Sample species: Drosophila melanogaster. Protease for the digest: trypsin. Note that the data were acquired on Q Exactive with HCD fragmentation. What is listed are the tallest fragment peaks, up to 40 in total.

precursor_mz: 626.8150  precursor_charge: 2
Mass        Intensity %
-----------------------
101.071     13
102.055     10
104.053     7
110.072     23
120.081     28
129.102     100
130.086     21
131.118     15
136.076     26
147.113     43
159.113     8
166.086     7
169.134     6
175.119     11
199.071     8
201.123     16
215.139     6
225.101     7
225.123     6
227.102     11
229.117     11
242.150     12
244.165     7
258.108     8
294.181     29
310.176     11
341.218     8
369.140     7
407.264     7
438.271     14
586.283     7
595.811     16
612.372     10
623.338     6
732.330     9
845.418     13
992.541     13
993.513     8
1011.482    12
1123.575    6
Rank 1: IQEQMAEIYK
Estimated confidence: 90%
Elemental formula: C55H89N13O18S; Calculated mass: 1251.6169 Da; Precursor error: -1.2 ppm; Matched intensity: 46%; Bonds covered: 4 of 9; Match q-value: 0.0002; Protein: Bleomycin hydrolase (Dmel\CG1440, X2JEJ0); Location: 306-315; Stretches of unproven order: I1-Q2, E3-M5, A6-I8
What each peak is: 101.071 [imm(Q)] | 102.055 [imm(E)] | 104.053 [imm(M)] | 129.102 [y1-H2O] | 130.086 [y1-NH3] | 136.076 [imm(Y)] | 147.113 [y1] | 225.123 [b2-NH3] | 242.150 [b2] | 310.176 [y2] | 623.338 [y5] | 1011.482 [y8]